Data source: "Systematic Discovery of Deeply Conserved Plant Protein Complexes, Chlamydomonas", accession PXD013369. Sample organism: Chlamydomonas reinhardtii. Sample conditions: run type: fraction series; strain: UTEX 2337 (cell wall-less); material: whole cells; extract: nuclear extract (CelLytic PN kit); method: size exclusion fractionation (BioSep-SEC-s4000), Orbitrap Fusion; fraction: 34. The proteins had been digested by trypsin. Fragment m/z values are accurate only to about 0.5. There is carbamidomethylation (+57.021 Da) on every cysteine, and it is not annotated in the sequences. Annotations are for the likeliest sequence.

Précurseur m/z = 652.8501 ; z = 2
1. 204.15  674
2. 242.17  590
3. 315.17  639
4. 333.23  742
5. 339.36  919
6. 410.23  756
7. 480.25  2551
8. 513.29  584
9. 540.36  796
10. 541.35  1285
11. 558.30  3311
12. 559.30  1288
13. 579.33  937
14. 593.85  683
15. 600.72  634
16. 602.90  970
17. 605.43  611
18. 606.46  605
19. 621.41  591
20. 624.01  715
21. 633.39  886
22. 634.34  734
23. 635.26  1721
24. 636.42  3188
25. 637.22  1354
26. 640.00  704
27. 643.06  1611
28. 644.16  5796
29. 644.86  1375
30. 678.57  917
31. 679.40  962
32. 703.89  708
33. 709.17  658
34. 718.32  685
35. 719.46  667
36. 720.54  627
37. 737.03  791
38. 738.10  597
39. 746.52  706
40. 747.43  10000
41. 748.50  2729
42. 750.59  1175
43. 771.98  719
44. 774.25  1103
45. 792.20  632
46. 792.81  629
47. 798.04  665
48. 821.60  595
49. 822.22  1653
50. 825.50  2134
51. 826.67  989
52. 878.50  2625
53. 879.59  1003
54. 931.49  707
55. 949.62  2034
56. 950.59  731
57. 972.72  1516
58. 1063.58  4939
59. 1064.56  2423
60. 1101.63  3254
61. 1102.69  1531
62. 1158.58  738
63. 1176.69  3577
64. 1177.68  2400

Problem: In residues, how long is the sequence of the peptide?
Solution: 12 amino acid residues.

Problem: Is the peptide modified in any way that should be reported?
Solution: None.

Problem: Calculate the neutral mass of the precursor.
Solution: Multiplying (m/z − 1.00728) by 2 gives a neutral mass of 1303.686 Da.

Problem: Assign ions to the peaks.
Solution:
| m/z | ion |
|---|---|
| 204.15 | y2 |
| 242.17 | b2 |
| 315.17 | y3-18 |
| 333.23 | y3 |
| 339.36 | b3-17 |
| 410.23 | b4-17 |
| 480.25 | y4 |
| 540.36 | b5-18 |
| 541.35 | b5-17 |
| 558.30 | b5 |
| 559.30 | b5 13C |
| 579.33 | y5 |
| 633.39 | y6-17 |
| 644.16 | parent-18^2 |
| 747.43 | y7 |
| 748.50 | y7 13C |
| 825.50 | b8 |
| 826.67 | b8 13C |
| 878.50 | y8 |
| 879.59 | y8 13C |
| 931.49 | y9-18 |
| 949.62 | y9 |
| 950.59 | y9 13C |
| 972.72 | b9 |
| 1063.58 | y10 |
| 1064.56 | y10 13C |
| 1101.63 | b10 |
| 1102.69 | b10 13C |
| 1176.69 | y11 |
| 1177.68 | y11 13C |

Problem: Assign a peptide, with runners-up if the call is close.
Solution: KLNAMPAVFEGK
Estimated confidence: very high

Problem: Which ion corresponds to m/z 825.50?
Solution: Assignment for m/z 825.50: b8, i.e. the first 8 residues (KLNAMPAV), charge 1+.

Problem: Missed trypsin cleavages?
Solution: Yes: after K1 (1 in all).

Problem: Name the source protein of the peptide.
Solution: amidophosphoribosyltransferase (CHLRE_05g234638v5, A0A2K3DSL4), residues 439 to 450.